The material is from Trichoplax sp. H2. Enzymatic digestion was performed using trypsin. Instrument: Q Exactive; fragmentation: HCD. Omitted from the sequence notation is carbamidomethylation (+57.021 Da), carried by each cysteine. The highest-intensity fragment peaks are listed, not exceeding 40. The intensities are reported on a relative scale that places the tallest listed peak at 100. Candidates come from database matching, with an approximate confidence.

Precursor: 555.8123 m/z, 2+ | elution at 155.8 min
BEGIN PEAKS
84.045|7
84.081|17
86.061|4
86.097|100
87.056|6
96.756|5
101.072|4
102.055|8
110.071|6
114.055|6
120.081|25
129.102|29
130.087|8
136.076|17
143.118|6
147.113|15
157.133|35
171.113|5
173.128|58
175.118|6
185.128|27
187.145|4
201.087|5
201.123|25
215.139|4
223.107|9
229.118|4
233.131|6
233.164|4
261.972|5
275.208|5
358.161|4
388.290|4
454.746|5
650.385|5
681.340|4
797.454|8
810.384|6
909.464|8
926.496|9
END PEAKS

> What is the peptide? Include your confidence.
LAEFFDIKK
Confidence: near certain

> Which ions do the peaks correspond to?
  84.045 immonium E-H2O
  84.081 immonium K-NH3
  86.097 immonium L/I
  102.055 immonium E
  120.081 immonium F
  129.102 y1-H2O
  130.087 y1-NH3
  147.113 y1
  157.133 a2
  185.128 b2
  201.087 internal AE
  201.123 internal DI-CO
  229.118 internal DI
  275.208 y2
  388.290 y3
  454.746 y7-H2O²⁺
  650.385 y5
  797.454 y6
  909.464 y7-NH3
  926.496 y7

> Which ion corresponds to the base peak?
m/z 86.097 is assigned as immonium L/I, that is, the immonium ion of leucine or isoleucine.